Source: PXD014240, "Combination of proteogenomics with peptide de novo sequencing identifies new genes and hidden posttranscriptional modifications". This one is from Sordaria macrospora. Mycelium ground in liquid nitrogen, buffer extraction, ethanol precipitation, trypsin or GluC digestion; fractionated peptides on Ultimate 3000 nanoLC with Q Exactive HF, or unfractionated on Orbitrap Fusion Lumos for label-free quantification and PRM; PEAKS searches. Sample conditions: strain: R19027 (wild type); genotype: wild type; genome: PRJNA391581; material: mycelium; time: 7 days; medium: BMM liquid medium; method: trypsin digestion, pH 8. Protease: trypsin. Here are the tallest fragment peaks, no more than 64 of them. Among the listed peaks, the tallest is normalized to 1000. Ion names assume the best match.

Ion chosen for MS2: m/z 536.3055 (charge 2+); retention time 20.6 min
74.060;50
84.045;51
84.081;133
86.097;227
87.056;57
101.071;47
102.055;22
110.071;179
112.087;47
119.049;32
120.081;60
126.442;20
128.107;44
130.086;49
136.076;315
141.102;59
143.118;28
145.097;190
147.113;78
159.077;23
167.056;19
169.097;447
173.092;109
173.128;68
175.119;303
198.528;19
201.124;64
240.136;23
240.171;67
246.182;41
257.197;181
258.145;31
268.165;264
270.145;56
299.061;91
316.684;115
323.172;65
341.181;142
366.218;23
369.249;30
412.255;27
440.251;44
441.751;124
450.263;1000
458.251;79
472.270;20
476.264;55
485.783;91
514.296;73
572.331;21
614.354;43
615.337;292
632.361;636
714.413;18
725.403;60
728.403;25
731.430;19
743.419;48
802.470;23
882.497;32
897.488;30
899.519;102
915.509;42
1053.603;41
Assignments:
m/z 74.060: a1
m/z 112.087: immonium R-NH3
m/z 120.081: immonium F
m/z 141.102: int(AP-CO)
m/z 145.097: a2
m/z 169.097: int(AP)
m/z 173.092: b2
m/z 175.119: y1
m/z 240.136: int(APA)
m/z 268.165: int(PAV)
m/z 270.145: b3
m/z 316.684: y5(2+)
m/z 323.172: b4-H2O
m/z 341.181: b4
m/z 366.218: y6(2+)
m/z 412.255: a5
m/z 440.251: b5
m/z 441.751: y8-NH3(2+)
m/z 450.263: y8(2+)
m/z 458.251: int(PFGR)
m/z 485.783: y9(2+)
m/z 615.337: y5-NH3
m/z 632.361: y5
m/z 731.430: y6
m/z 802.470: y7
m/z 882.497: y8-NH3
m/z 897.488: b9
m/z 899.519: y8
Hits:
  TAPAVPFGRR: 99%
Share of listed intensity explained: 65% | Bonds covered: 6 of 9 | Neutral mass: 1070.596 Da